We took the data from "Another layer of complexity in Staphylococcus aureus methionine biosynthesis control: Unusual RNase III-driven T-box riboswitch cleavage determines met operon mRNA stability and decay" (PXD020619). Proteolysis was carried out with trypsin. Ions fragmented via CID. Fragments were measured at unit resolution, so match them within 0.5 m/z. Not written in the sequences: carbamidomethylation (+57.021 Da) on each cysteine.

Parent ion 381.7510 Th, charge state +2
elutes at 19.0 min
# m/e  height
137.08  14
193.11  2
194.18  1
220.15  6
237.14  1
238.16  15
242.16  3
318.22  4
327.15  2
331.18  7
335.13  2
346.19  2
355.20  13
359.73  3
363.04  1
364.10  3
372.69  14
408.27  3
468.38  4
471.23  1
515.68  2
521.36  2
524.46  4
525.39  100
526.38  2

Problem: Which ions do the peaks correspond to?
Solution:
242.16: y2
355.20: y3
468.38: y4
525.39: y5
331.18: y6++
238.16: b2
408.27: b4
521.36: b5
220.15: b2-H2O
372.69: precursor-H2O++
526.38: y5 isotope

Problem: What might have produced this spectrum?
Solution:
  TK[Label:13C(6)15N(2)]GILGR[Label:13C(6)15N(4)] 99%

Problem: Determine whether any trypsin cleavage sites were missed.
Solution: Missed sites: 0.

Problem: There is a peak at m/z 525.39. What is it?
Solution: That peak, m/z 525.39, is y5: the last 5 residues (GILGR), charge 1+.